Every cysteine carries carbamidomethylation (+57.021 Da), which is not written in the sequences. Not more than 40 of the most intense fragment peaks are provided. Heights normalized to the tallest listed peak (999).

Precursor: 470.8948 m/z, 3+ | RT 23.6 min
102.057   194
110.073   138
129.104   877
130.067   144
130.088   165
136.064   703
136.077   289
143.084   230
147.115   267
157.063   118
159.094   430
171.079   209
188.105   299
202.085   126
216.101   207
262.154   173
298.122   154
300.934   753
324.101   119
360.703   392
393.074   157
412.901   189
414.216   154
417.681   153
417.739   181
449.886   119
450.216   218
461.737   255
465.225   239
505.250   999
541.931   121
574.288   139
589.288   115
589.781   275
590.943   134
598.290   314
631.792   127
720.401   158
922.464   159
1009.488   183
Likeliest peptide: NTWSSDSKEGTAK
Certainty: fairly high, 90%
Mods: none; Calculated monoisotopic mass: 1409.6423 Da; Explained intensity: 53%; Bonds covered: 5 of 12; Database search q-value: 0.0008; From protein: Peptidoglycan binding domain protein (BN424_mp0035, A0A1Z5AWZ2); Position in protein: 292-304; Protein's organism: Carnobacterium maltaromaticum; Neutral mass: 1409.663 Da
Identified fragments:
y1: 147.115
y7: 720.401
y7(2+): 360.703
y9: 922.464
y9(2+): 461.737
y10: 1009.488
y10(2+): 505.250
y11(2+): 598.290
b2: 216.101
y1-H2O: 129.104
y1-NH3: 130.088
y11-H2O(2+): 589.288
y11-NH3(2+): 589.781
a2: 188.105
precursor-NH3(3+): 465.225
immonium E: 102.057
immonium W: 159.094

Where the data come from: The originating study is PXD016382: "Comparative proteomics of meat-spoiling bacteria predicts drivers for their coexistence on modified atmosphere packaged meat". Conditions of this sample: material: bacterial cells; medium: meat simulation medium; time: exponential growth phase. enzyme=trypsin. MS/MS on Q Exactive HF-X, fragmentation by HCD.